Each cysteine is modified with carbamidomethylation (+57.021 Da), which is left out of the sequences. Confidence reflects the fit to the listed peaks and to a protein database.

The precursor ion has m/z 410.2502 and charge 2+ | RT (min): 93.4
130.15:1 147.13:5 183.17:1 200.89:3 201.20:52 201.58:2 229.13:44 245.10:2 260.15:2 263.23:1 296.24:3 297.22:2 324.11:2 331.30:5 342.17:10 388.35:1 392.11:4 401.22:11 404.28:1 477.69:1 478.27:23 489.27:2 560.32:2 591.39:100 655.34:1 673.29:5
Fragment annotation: 147.13 (y1 +K), 260.15 (y2 +I), 331.30 (y3 +A), 478.27 (y4 +F), 591.39 (y5 +L), 296.24 (y5++), 229.13 (b2 +DL), 342.17 (b3 +L), 489.27 (b4 +F), 560.32 (b5 +A), 673.29 (b6 +I), 324.11 (b3-H2O), 655.34 (b6-H2O), 201.20 (a2), 401.22 (prec-H2O++)
Best hit: DLLFAIK
Probability: 99%
Other possibilities: none in contention
Modifications: none | Elemental formula: C40H66N8O10 | Precursor error: -5.3 ppm | Share of listed intensity explained: 93% | Backbone bonds with an ion: 5 of 6 | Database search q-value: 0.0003 | Source protein: Heterokaryon incompatibility domain-containing protein (AB1Y20_018942, A0AB34JPV5) | Position in protein: 510-516 | Protein's organism: Prymnesium parvum

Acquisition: Origin (species): Prymnesium parvum. The digestion used trypsin. Data were collected with CID fragmentation on Orbitrap Fusion. Fragment masses are of low resolution, good to about 0.5 m/z.